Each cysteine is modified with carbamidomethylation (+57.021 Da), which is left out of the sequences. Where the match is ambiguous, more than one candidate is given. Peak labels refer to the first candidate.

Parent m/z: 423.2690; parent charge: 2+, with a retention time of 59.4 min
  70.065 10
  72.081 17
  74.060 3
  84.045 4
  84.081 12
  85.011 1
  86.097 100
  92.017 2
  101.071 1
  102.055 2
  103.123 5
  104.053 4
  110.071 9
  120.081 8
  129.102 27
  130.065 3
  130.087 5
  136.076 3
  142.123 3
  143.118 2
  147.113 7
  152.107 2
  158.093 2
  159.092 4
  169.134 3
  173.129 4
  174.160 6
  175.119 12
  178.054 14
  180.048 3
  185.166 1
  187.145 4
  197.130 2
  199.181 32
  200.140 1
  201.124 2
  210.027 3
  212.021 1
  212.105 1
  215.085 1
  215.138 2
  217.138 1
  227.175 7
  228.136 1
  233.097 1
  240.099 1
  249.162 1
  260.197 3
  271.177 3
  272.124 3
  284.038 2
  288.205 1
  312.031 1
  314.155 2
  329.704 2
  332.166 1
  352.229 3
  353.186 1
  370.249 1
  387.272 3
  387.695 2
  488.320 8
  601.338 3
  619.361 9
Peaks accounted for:
ion	m/z
y1 +R	175.119
y2 +I	288.205
y3 +V	387.272
y4 +T	488.320
y5 +M	619.361
b2 +LL	227.175
y1-NH3	158.093
y2-NH3	271.177
y3-NH3	370.249
a2	199.181
internal-TV-CO	173.129
internal-TV	201.124
internal-MT-H2O	215.085
internal-MT	233.097
internal-MTV-H2O	314.155
internal-MTV	332.166
V immonium	72.081
T immonium	74.060
L/I immonium	86.097
M immonium	104.053
Hits:
* LLMTVIR (98%)
Mods: none | Theoretical neutral mass: 844.5204 Da | Precursor mass error: +3.5 ppm | Order taken from the database: none

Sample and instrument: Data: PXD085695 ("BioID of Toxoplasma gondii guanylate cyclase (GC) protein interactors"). Sample source (organism): Toxoplasma gondii RH. Sample conditions: strain: RH; material: tachyzoites (purified from human foreskin fibroblasts); treatment: biotin 160 µM; time: 18 h; medium: D10 medium on human foreskin fibroblasts; extract: streptavidin pull-down of biotinylated proteins, on-bead trypsin digest. Digestion protease: trypsin. Instrument used: Q Exactive.